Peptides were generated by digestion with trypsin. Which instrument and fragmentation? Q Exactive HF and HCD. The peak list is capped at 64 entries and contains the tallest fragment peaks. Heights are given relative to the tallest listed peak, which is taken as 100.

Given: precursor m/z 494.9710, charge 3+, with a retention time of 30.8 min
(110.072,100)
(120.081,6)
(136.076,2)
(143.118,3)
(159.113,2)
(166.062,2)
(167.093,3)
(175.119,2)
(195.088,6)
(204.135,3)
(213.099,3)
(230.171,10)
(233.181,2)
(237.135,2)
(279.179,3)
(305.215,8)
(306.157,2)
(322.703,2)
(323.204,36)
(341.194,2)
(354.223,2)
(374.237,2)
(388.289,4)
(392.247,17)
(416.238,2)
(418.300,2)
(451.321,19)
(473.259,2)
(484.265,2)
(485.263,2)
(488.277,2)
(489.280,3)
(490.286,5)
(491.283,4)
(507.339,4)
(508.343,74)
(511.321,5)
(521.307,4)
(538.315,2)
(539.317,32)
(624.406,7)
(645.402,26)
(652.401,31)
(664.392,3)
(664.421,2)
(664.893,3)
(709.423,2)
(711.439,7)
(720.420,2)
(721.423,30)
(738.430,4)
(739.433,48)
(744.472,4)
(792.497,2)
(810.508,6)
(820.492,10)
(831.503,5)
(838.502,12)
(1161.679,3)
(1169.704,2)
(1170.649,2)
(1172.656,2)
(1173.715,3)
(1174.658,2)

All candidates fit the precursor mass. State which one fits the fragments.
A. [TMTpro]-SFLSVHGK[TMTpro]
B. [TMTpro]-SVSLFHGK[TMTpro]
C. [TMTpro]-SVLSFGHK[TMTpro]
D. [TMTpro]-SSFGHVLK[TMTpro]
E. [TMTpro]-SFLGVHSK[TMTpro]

It's A: [TMTpro]-SFLSVHGK[TMTpro]. The matched b and y ions number 11 for A, 7 for B, 5 for C, 2 for D and 6 for E.

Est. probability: 0.99
Fragment annotation: 110.072 is immonium H | 120.081 is immonium F | 167.093 is HG-CO internal | 195.088 is HG internal | 237.135 is VH internal | 305.215 is tag ion | 323.204 is y3 2+ | 392.247 is b1 | 451.321 is y1 | 508.343 is y2 | 511.321 is a2 | 521.307 is b2-H2O | 539.317 is b2 | 624.406 is a3 | 645.402 is y3 | 652.401 is b3 | 711.439 is a4 | 721.423 is b4-H2O | 739.433 is b4 | 744.472 is y4 | 810.508 is a5 | 820.492 is b5-H2O | 831.503 is y5 | 838.502 is b5